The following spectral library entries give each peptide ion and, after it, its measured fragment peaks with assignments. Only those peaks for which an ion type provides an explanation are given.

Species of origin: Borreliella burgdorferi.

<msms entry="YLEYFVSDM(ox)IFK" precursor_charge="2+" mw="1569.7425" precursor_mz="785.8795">
<mz_values>120.081 129.102 130.086 136.076 147.113 215.139 219.149 243.134 247.144 249.160 263.070 265.119 277.155 283.145 293.114 294.182 311.140 350.102 378.203 388.188 406.198 407.266 422.172 440.182 449.170 449.205 463.187 490.304 541.267 553.265 554.302 569.262 605.330 669.328 692.363 756.361 791.431 855.429 938.499 1002.498 1101.563 1165.561 1230.605 1276.595 1294.603 1407.689</mz_values>
<intensity_values>11 3 3 77 4 3 2 9 2 100 2 11 52 6 9 13 9 8 2 2 25 5 5 7 4 2 5 10 2 2 10 3 4 6 21 28 19 26 24 28 23 18 25 3 17 3</intensity_values>
<ion>"F immonium" "y1-18" "y1-17" "Y immonium" "y1" "int(LE-28)" "int(FV-28)" "int(LE)" "int(FV)" "a2" "int(DM(ox))" "int(EY-28)" "b2" "int(YF-28)" "int(EY)" "y2" "int(YF)" "int(SDM(ox))" "a3" "b3-18" "b3" "y3" "int(EYF-18)" "int(EYF)" "int(VSDM(ox))" "int(FVSD)" "int(SDM(ox)I)" "y4-64" "a4" "int(LEYF)" "y4" "b4" "y5-64" "y5" "y6-64" "y6" "y7-64" "y7" "y8-64" "y8" "y9-64" "y9" "y10-64" "y10-18" "y10" "y11"</ion>
</msms>
Posterior probability: 0.99

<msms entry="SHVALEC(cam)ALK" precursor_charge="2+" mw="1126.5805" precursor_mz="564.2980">
<mz_values>84.081 86.097 110.071 129.102 130.086 133.043 147.113 197.103 209.140 225.099 237.135 260.197 324.167 331.235 361.117 395.205 474.203 491.266 520.783 620.308 637.332 733.393 787.396 797.363 804.429 868.399 903.498</mz_values>
<intensity_values>8 27 9 29 11 13 17 15 5 100 4 6 27 4 4 9 7 12 7 9 8 13 8 5 48 6 50</intensity_values>
<ion>"K-17 immonium" "L/I immonium" "H immonium" "y1-18" "y1-17" "C(cam) immonium" "y1" "a2" "int(HV-28)" "b2" "int(HV)" "y2" "b3" "y3" "int(EC(cam)A)" "b4" "int(ALEC(cam))" "y4" "y9(2+)" "y5" "b6" "y6" "y7-17" "b7" "y7" "b8" "y8"</ion>
</msms>
Posterior probability: 0.99